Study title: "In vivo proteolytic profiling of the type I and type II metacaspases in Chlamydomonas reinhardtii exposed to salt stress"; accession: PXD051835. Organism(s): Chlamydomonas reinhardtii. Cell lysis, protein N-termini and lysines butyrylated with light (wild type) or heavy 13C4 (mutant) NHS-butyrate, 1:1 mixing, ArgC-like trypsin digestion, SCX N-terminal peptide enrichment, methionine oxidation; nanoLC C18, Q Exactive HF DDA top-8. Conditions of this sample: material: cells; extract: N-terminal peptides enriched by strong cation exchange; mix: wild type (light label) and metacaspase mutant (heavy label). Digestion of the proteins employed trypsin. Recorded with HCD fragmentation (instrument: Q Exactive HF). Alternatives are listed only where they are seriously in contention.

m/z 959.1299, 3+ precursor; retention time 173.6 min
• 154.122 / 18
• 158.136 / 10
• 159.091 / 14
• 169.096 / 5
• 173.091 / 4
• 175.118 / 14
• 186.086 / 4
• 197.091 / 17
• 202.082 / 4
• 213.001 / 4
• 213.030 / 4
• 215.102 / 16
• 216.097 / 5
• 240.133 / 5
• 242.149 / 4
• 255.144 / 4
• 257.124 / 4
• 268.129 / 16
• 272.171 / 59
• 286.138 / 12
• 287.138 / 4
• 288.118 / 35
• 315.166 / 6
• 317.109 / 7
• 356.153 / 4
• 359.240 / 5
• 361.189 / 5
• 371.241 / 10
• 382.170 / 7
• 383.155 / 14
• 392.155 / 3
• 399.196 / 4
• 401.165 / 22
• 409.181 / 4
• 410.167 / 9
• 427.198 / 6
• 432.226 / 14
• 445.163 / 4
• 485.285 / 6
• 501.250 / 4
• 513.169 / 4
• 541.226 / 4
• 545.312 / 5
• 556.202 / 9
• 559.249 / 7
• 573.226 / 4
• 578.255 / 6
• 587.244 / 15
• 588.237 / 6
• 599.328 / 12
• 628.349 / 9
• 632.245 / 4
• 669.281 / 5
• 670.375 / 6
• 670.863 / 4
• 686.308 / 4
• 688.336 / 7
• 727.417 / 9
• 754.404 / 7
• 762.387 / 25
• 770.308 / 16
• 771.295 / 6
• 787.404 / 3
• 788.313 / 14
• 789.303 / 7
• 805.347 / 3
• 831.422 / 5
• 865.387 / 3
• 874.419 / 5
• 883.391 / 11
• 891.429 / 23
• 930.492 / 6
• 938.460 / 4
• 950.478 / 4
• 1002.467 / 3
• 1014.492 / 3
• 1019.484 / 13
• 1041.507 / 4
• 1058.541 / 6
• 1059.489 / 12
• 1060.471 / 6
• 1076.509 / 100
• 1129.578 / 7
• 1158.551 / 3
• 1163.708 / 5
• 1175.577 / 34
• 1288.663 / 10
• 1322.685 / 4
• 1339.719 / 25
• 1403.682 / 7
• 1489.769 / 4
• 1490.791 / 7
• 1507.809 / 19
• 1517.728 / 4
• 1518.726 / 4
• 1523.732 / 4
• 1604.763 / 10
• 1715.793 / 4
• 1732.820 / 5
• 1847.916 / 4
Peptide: (+43.01)-ATADWNSLLQQSNDLVGQEYNNVPR
Reliability: highly likely, 85%
Molecular formula: C122H187N37O44
Theoretical neutral mass: 2874.3533 Da
Explained intensity: 48%
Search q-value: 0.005
Protein: Nuclear pore protein (CHLRE_17g717800v5, A0A2K3CQ27)
Order taken from the database: A1-T2, D4-W5, N6-Q10
Peak labels: 1076.51 (y9), 272.17 (y2), 288.12 (int TAD), 1175.58 (y10), 762.39 (y6), 891.43 (y7), 175.12 (y1), 159.09 (immonium W), 1019.48 (y8), 599.33 (y5), 1059.49 (y9-NH3), 1288.66 (y11), 371.24 (y3), 1604.76 (y14), 317.11 (int SND), 1403.68 (y12), 588.24 (b5), 485.29 (y4), 315.17 (int NSL), 1732.82 (y15), 216.10 (b2), 1518.73 (y13 iso1), 255.14 (y2-NH3), 1517.73 (y13), 173.09 (int TA), 287.14 (b3), 186.09 (int GQ), 1715.79 (y15-NH3), 242.15 (int LQ), 257.12 (int QQ), 202.08 (int NS), 1002.47 (y8-NH3), 392.16 (int YNN), 1158.55 (y10-NH3)